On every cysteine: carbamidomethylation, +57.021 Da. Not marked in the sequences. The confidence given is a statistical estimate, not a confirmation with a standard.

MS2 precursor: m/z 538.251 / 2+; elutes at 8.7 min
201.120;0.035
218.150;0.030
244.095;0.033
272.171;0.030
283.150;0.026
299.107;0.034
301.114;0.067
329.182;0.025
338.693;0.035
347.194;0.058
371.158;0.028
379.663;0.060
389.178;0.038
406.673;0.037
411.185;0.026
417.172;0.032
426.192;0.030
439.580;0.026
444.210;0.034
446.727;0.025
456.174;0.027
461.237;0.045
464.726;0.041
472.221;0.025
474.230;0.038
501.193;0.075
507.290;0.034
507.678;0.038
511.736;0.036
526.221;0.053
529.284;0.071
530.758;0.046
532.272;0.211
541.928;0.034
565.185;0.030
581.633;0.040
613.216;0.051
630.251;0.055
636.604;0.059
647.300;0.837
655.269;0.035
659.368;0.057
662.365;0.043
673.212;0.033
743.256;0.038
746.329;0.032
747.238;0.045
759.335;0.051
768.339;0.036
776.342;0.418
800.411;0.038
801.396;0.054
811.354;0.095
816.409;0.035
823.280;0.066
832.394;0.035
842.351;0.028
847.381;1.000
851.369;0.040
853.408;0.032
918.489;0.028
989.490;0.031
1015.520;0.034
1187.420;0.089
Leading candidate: EVAEDANEAK (99%)
Modifications: none | Formula: C43H70N12O20 | Explained intensity: 57% | Precursor neutral mass: 1074.487 Da | Residues whose order the peaks leave open: E1-V2, A9-K10
Assigned peaks:
mz,ion
218.15,y2
347.19,y3
461.24,y4
532.27,y5
647.30,y6
776.34,y7
847.38,y8
329.18,y3-H2O
444.21,y4-NH3
464.73,y9-H2O(2+)
411.19,b4-H2O
244.10,int NE
301.11,int DAN

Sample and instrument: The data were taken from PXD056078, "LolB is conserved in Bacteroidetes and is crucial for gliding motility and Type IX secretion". Species sampled: Flavobacterium johnsoniae. The peptides result from digestion with trypsin. These spectra were measured on timsTOF Pro.